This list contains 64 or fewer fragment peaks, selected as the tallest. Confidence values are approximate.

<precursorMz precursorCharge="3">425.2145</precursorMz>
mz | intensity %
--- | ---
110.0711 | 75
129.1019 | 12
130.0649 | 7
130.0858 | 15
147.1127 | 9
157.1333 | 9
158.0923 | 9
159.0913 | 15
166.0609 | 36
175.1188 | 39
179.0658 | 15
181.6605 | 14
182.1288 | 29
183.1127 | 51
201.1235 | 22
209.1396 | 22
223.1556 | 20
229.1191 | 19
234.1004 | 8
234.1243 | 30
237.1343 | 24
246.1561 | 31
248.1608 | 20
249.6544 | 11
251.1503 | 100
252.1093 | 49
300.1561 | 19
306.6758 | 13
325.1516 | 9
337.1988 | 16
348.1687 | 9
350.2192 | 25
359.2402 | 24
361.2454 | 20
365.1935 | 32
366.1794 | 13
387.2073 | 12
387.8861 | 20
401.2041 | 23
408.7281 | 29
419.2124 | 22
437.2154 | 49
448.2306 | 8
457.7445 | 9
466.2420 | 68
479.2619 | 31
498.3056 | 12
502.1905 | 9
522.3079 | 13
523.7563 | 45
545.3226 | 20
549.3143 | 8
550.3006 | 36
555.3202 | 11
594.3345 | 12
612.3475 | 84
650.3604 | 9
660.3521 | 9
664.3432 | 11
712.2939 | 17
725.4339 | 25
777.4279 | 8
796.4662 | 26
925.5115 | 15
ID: QVDDRDWIAR
Reliability: near certain, 99%
Elemental formula: C54H84N18O18
Calculated mass: 1272.6211 Da
Precursor error: +0.4 ppm
Share of listed intensity explained: 23%
Backbone bonds with an ion: 8 of 9
Protein: Iron-dependent extradiol dioxygenase (hsaC, P9WNW7)
Position in protein: 273-282
Taxon: Mycobacterium tuberculosis
Measured neutral mass: 1272.622 Da
Order not fixed by the main ion series: Q1-V2
Peak identities:
mz,ion
158.0923,y1-NH3
159.0913,immonium W
175.1188,y1
246.1561,y2
325.1516,b3-H2O
359.2402,y3
408.7281,y6++
419.2124,precursor-H2O+++
466.2420,y7++
502.1905,int. DDRD
523.7563,y8++
545.3226,y4
660.3521,y5
712.2939,b6-NH3
Apparently also in the isolation window: IHVEALGGHLTK (3+, m/z 425.58): y1 147.1127, y2 248.1608, b2 251.1503, b3 350.2192, y3 361.2454, b4 479.2619, y4 498.3056, b5 550.3006, y6 612.3475, y7 725.4339, b8 777.4279, y8 796.4662, y9 925.5115

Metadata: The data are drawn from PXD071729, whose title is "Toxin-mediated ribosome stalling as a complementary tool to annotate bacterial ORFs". Source organism: Mycobacterium tuberculosis H37Rv. The study uses induction of the ribosome-stalling toxin VapC4 in Mycobacterium tuberculosis to find newly synthesized proteins and help annotate open reading frames. A vapC4 expression plasmid was induced (or not) with anhydrotetracycline in a parental strain and a vapBC4 deletion strain, and nascent proteins were labelled and enriched. Proteins were proteolysed with trypsin. The spectra were recorded on Orbitrap Eclipse.